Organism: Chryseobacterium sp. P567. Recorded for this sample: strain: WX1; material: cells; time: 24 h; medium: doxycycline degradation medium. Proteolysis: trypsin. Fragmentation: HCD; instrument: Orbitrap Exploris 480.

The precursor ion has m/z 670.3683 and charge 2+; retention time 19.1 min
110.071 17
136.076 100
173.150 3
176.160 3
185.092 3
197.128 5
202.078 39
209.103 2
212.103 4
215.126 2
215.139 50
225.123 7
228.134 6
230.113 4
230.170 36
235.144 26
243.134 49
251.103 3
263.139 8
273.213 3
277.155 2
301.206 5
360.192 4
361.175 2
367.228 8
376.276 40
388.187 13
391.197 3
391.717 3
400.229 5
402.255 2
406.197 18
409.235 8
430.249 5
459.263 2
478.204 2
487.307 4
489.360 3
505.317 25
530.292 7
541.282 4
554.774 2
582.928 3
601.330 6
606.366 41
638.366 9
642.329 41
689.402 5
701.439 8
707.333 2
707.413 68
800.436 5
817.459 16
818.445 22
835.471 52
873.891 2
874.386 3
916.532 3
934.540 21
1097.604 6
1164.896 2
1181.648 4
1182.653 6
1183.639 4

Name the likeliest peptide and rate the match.
  EIYVQTTEK(+229.16)	99%

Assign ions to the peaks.
136.08 → imm Y
707.41 → y4
835.47 → y5
215.14 → a2
243.13 → b2
606.37 → y3
376.28 → y1
230.17 → intact tag
235.14 → internal YV-CO
505.32 → y2
818.45 → y5-NH3
934.54 → y6
406.20 → b3
817.46 → y5-H2O
388.19 → b3-H2O
263.14 → internal YV
409.24 → y5-H2O 2+
225.12 → b2-H2O
1097.60 → y7
228.13 → internal VQ
689.40 → y4-H2O
212.10 → internal QT-H2O
487.31 → y2-H2O
230.11 → internal QT
916.53 → y6-H2O
391.20 → internal YVQ
277.16 → internal IY
459.26 → y6-NH3 2+

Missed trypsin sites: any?
Missed sites: 0.